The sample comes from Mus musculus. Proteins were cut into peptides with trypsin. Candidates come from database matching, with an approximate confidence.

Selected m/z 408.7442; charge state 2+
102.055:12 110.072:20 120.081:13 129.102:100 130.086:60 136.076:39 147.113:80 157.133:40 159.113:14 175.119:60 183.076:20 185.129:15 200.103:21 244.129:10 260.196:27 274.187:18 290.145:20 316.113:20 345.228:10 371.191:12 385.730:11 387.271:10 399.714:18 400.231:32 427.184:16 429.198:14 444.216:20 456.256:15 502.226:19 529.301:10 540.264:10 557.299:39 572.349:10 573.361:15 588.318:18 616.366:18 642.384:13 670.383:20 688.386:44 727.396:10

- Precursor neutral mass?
  With 1.00728 as the proton mass, (m/z − 1.00728) × 2 = 815.474 Da.

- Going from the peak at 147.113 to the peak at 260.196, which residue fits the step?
  A difference of 113.083 is observed; it matches leucine or isoleucine (L/I), residue mass 113.084.

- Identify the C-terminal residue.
  K (lysine).

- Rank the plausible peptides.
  {"KDEAILK": 0.99}

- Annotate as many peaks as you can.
  imm E	102.055
y1-H2O	129.102
y1-NH3	130.086
y1	147.113
b2	244.129
y2	260.196
int DEA	316.113
p-NH3++	400.231
b4-NH3	427.184
int DEAI	429.198
a5	529.301
b5-NH3	540.264
b5	557.299
y5	573.361
a6	642.384
b6	670.383
y6	688.386